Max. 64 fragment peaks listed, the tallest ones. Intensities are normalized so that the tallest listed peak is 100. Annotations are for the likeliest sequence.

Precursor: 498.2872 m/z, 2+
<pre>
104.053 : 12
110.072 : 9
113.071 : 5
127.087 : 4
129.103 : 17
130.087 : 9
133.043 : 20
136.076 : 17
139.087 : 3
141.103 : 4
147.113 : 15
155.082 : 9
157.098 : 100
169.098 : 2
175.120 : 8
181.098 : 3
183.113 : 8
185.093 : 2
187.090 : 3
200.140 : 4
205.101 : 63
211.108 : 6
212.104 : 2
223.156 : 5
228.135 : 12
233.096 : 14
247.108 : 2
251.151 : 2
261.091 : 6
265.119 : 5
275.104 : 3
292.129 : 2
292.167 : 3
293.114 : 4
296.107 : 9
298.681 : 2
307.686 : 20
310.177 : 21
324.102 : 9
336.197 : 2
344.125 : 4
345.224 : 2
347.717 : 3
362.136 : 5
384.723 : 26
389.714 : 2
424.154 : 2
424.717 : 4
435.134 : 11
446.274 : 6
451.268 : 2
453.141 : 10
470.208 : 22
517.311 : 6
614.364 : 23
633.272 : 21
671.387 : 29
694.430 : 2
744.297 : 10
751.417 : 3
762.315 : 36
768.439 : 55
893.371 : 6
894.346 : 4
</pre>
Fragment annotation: 175.120: y(1), 345.224: y(3), 446.274: y(4), 517.311: y(5), 614.364: y(6), 307.686: y(6)^2, 671.387: y(7), 336.197: y(7)^2, 768.439: y(8), 384.723: y(8)^2, 228.135: b(2), 298.681: y(6)-18^2, 751.417: y(8)-17, 211.108: b(2)-17, 200.140: a(2)
Proposed sequence: INPGPATAVR (99%)
PTMs: none
Molecular formula: C43H74N14O13
Calculated monoisotopic mass: 994.5560 Da
Precursor mass error: +3.9 ppm
Cleavages seen: 7 of 9
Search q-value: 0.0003
Residues the ladder does not order: I1-N2, A8-V9

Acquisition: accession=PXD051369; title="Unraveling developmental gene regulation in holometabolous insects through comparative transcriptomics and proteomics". Organism of origin: Bombyx mori. The sample: material: whole animal; time: pupa, day 3 post-pupation; stage: pupa. Cleavage enzyme: trypsin. Instrument used: Orbitrap Exploris 480. Fragmentation used: HCD.